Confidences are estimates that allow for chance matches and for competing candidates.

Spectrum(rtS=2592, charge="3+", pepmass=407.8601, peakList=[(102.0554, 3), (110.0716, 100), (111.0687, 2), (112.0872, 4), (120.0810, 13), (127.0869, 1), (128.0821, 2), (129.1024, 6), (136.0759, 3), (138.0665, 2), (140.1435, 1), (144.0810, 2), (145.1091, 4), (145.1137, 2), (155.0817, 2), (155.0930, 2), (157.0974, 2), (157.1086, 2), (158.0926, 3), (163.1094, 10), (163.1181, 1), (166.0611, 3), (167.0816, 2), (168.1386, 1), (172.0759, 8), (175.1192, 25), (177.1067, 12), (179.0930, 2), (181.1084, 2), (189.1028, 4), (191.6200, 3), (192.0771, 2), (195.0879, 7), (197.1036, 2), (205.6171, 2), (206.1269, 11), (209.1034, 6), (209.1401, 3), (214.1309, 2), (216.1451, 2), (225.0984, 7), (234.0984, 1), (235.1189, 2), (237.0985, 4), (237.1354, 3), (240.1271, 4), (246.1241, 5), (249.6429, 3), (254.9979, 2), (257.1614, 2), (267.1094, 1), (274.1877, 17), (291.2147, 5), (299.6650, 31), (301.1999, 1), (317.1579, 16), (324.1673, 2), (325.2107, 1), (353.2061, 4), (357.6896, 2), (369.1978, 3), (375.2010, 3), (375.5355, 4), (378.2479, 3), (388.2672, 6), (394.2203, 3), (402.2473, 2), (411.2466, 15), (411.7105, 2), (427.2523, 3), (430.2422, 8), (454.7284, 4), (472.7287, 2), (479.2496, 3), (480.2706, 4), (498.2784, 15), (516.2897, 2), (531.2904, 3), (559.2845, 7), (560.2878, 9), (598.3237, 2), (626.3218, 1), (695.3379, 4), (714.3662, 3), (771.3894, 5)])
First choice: [+144.1021]-AHGS[+79.9663]FSHVR
ID confidence: high
Mods: an iTRAQ 4-plex tag on the N-terminus and phosphorylation on S4
Calculated mass: 1220.5574 Da
Intensity explained: 60%
Bond coverage: 7 of 8
From protein: EH domain-binding protein 1-like protein 1 (Ehbp1l1, Q99MS7)
Protein positions: 1457-1465
Residues whose order the peaks leave open: S4-F5
Interpreted peaks: 110.0716: imm(H); 112.0872: imm(R-NH3); 120.0810: imm(F); 145.1091: cleaved tag; 157.1086: y1-H2O; 158.0926: y1-NH3; 175.1192: y1; 177.1067: b2++; 195.0879: HG internal; 197.1036: SH-CO internal; 205.6171: b3++; 206.1269: y3++; 209.1401: HV-CO internal; 216.1451: b1; 225.0984: SH internal; 237.1354: HV internal; 240.1271: b4-H3PO4++; 249.6429: y4++; 257.1614: y2-NH3; 274.1877: y2; 324.1673: SHV internal; 325.2107: a2; 353.2061: b2; 357.6896: y6-H3PO4++; 375.2010: p-H3PO4+++; 375.5355: p-H3PO4+++ M+1; 394.2203: y3-NH3; 411.2466: y3; 454.7284: y8-H3PO4++; 479.2496: b4-H3PO4; 480.2706: y4-H2O; 498.2784: y4; 626.3218: b5-H3PO4; 714.3662: y6-H3PO4; 771.3894: y7-H3PO4

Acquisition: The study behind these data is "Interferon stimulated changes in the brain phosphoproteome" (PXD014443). The sample is from Mus musculus. Sample details: material: primary astrocytes; extract: singly phosphorylated peptides; fraction: 2. Enzyme: trypsin. The mass spectrometer used for acquisition was Q Exactive.